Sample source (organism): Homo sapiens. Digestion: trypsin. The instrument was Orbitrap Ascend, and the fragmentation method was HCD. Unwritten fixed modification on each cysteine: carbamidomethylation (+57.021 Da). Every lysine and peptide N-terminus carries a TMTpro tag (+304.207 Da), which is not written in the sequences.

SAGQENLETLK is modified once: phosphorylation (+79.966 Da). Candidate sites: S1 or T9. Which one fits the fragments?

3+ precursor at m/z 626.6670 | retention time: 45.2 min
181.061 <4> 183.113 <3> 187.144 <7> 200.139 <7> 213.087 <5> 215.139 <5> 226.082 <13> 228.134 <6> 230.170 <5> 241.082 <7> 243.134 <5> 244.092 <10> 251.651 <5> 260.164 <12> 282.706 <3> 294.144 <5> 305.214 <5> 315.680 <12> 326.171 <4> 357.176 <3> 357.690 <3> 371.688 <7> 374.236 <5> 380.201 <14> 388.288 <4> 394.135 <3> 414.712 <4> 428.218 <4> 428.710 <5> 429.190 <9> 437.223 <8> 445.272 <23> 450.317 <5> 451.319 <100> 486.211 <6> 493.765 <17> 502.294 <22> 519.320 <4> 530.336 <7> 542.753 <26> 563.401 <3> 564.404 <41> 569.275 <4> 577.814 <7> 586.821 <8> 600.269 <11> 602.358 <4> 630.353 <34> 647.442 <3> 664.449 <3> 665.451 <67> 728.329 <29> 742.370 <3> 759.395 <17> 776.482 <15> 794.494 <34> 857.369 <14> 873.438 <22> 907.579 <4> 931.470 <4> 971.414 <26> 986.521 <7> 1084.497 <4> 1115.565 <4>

Site: S1. Peptide: S[Phospho]AGQENLETLK. The assignment to S1 agrees with y3 at 665.451, b4 at 728.329 and y4 at 794.494, while the assignment to T9 does not.

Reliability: 99%
Interpreted peaks: 451.32 = y1 | 564.40 = y2 | 282.71 = y2++ | 665.45 = y3 | 794.49 = y4 | 907.58 = y5 | 600.27 = b3 | 728.33 = b4 | 857.37 = b5 | 971.41 = b6 | 1084.50 = b7 | 647.44 = y3-H2O | 776.48 = y4-H2O | 445.27 = b2-H3PO4 | 502.29 = b3-H3PO4 | 630.35 = b4-H3PO4 | 759.40 = b5-H3PO4 | 873.44 = b6-H3PO4 | 986.52 = b7-H3PO4 | 1115.57 = b8-H3PO4 | 187.14 = int. TL-CO | 200.14 = int. NL-CO | 215.14 = int. TL | 226.08 = int. EN-H2O | 228.13 = int. NL | 243.13 = int. LE | 244.09 = int. EN | 357.18 = int. ENL | 305.21 = tag ion